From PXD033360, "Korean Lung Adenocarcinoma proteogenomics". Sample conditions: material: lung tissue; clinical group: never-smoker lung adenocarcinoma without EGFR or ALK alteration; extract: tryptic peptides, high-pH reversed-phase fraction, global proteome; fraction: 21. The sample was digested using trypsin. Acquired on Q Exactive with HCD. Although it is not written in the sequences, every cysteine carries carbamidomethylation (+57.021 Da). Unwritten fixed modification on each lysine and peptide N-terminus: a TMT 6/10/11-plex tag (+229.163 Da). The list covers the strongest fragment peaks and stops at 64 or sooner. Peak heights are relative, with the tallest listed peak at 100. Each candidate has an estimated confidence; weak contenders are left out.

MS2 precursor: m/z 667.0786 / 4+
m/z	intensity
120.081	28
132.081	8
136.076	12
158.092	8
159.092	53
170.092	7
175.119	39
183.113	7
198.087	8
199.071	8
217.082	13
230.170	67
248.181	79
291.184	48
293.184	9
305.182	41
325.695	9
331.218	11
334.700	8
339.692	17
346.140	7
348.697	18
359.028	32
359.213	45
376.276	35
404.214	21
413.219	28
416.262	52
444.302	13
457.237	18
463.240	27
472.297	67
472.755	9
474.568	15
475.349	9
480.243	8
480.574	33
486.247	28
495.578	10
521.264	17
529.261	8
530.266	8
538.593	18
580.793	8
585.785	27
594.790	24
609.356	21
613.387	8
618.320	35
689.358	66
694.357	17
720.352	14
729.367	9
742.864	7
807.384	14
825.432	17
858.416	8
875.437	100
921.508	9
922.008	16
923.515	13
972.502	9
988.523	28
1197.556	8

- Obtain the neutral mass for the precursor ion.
  Multiplying (m/z − 1.00728) by 4 gives a neutral mass of 2664.285 Da.

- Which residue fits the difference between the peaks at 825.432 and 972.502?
  The spacing of 147.070 matches phenylalanine (F), whose residue mass is 147.068.

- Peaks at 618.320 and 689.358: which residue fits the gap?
  The residue matching the gap of 71.038 is alanine (A), residue mass 71.037.

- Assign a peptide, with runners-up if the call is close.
  ELHSEFSEVM(+15.99)NEIWASDQIR [fairly confident, 90%]

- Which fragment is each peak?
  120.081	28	immonium F
132.081	8	n/a
136.076	12	n/a
158.092	8	y1-17
159.092	53	immonium W
170.092	7	n/a
175.119	39	y1
183.113	7	n/a
198.087	8	n/a
199.071	8	internal SE-18
217.082	13	internal SE
230.170	67	whole tag
248.181	79	n/a
291.184	48	n/a
293.184	9	n/a
305.182	41	b3^2
325.695	9	n/a
331.218	11	a1
334.700	8	n/a
339.692	17	b4-18^2
346.140	7	n/a
348.697	18	b4^2
359.028	32	n/a
359.213	45	b1
376.276	35	n/a
404.214	21	b5-18^2
413.219	28	b5^2
416.262	52	y3
444.302	13	a2
457.237	18	n/a
463.240	27	n/a
472.297	67	b2
472.755	9	n/a
474.568	15	n/a
475.349	9	n/a
480.243	8	n/a
480.574	33	n/a
486.247	28	y8-17^2
495.578	10	n/a
521.264	17	b7-18^2
529.261	8	n/a
530.266	8	b7^2
538.593	18	n/a
580.793	8	n/a
585.785	27	b8-18^2
594.790	24	b8^2
609.356	21	b3
613.387	8	n/a
618.320	35	y5
689.358	66	y6
694.357	17	n/a
720.352	14	n/a
729.367	9	n/a
742.864	7	n/a
807.384	14	n/a
825.432	17	b5
858.416	8	y7-17
875.437	100	y7
921.508	9	n/a
922.008	16	n/a
923.515	13	n/a
972.502	9	b6
988.523	28	y8
1197.556	8	n/a

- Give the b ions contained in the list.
  b1, b2, b3, b4, b5, b6, b7 and b8.

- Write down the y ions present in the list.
  y1, y3, y5, y6, y7 and y8.

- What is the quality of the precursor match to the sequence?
  Taking 667.0746 as the calculated m/z, the error equals +6.0 ppm.

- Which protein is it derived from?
  Trifunctional enzyme subunit alpha, mitochondrial (HADHA, P40939), residues 67 to 86.